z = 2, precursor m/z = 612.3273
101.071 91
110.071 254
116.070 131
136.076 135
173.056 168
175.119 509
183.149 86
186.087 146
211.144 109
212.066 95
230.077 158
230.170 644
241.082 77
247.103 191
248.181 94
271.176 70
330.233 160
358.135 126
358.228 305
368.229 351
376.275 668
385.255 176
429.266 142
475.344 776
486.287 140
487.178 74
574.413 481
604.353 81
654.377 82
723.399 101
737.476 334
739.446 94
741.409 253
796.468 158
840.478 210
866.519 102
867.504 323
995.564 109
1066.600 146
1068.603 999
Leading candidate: DGGQEYVVK(+229.16) (very high)
Modifications: a TMT 6/10/11-plex tag on K9
Formula: C51[13C]4H87N12[15N]O18
Calculated mass: 1222.6397 Da
Precursor mass error: +0.3 ppm
Explained intensity: 41%
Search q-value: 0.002
Precursor neutral mass: 1222.640 Da
Order not fixed by the main ion series: D1-G2
Matched peaks:
immonium Q: 101.071
immonium Y: 136.076
b2: 173.056
b3-H2O: 212.066
b3: 230.077
whole tag: 230.170
b4: 358.135
y1: 376.275
y2: 475.344
b5: 487.178
y3: 574.413
y4: 737.476
y5: 866.519

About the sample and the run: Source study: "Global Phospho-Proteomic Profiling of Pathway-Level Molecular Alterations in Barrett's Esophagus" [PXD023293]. The sample was sourced from Homo sapiens. Pilot study mapping proteome and phosphoproteome changes in Barrett's esophagus lesions versus paired adjacent normal squamous tissue and biopsies from non-Barrett's patients. Two cohorts of ten biopsies each (discovery, deeply fractionated; validation, shallow) were TMT-multiplexed, with phosphopeptide enrichment. Conditions of this sample: material: esophageal biopsy; multiplexed: Barrett's esophagus, paired adjacent normal and non-Barrett's control biopsies. Digest: trypsin. Source instrument: Q Exactive HF-X. Fragment peaks have been charge-reduced to 1+ wherever their charge could be determined.